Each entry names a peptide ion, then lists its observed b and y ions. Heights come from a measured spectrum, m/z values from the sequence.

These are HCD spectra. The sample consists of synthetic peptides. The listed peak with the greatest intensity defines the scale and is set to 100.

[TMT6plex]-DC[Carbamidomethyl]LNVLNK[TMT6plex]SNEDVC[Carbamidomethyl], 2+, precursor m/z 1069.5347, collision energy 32
179.048 2 y1
345.197 14 b1
505.228 8 b2
618.312 5 b3
708.408 13 b8++
732.355 14 b4
751.924 7 b9++
808.945 11 b10++
831.423 16 b5
873.466 16 b11++
930.980 100 b12++
944.507 10 b6
980.514 30 b13++
1058.550 4 b7
1080.519 4 y7
1194.562 7 y8
1307.646 6 y9
1406.715 2 y10
1520.758 2 y11

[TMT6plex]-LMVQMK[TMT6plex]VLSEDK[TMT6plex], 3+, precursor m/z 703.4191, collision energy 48
343.254 100 b1
376.276 88 y1
474.295 87 b2
491.303 20 y2
573.363 41 b3
595.364 17 b6++
620.345 8 y3
638.897 3 y7++
644.898 6 b7++
701.422 47 b4
707.377 25 y4
820.461 21 y5
832.462 16 b5
919.530 13 y6

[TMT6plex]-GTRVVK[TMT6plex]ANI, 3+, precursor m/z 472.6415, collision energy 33
132.102 29 y1
246.145 37 y2
272.674 100 b3++
287.192 11 b1
317.182 11 y3
322.208 14 b4++
371.742 11 b5++
388.239 23 b2
514.843 9 y7++
544.340 23 b3
585.890 14 b7++
642.911 11 b8++
643.409 37 b4
674.440 46 y4
742.477 14 b5
773.508 31 y5
872.577 17 y6

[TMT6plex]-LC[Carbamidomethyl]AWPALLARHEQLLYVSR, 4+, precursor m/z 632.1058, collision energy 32
175.119 6 y1
343.254 4 b1
361.219 4 y3
495.616 1 y12+++
503.285 16 b2
524.283 12 y4
533.311 3 y13+++
574.322 70 b3
589.341 31 y15+++
592.657 10 b13+++
630.352 5 b14+++
637.367 8 y5
650.860 2 y10++
651.367 2 y16+++
686.378 13 y11++
742.920 24 y12++
750.451 5 y6
759.932 2 b11++
760.401 35 b4
799.462 36 y13++
824.453 4 b12++
834.981 33 y14++
878.509 2 y7
883.507 100 y15++
928.491 7 b6

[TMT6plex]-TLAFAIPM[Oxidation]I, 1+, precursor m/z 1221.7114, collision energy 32
279.137 2 y2
331.218 5 b1
376.190 11 y3
444.302 10 b2
489.274 1 y4
515.339 21 b3
662.407 38 b4
733.445 100 b5
846.529 48 b6

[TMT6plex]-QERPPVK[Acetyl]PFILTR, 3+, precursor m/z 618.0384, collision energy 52
120.081 23 imm(F)
175.119 100 y1
276.167 15 y2
322.190 7 b3++
358.229 85 b1
370.716 6 b4++
373.732 2 y6++
389.251 12 y3
419.243 6 b5++
468.777 17 b6++
487.271 46 b2
502.335 14 y4
553.830 33 b7++
602.356 13 b8++
643.372 9 b3
649.403 11 y5
675.890 5 b9++
746.456 33 y6
916.561 8 y7
936.546 8 b6
1015.630 3 y8
1106.652 3 b7
1112.683 5 y9
1209.735 6 y10

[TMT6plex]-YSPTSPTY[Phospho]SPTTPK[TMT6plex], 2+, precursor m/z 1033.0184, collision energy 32
376.276 11 y1
393.234 31 b1
473.328 100 y2
480.266 48 b2
574.376 18 y3
577.318 1 b3
650.823 4 y9++
675.424 2 y4
678.366 16 b4
694.339 1 y10++
765.398 26 b5
772.477 24 y5
793.389 1 y12++
836.905 2 y13++
859.509 10 y6
963.498 3 b7
1102.538 2 y7
1206.528 3 b8
1293.560 4 b9
1300.639 10 y9
1387.671 3 y10
1488.719 2 y11
1491.661 1 b11
1585.771 5 y12
1672.803 2 y13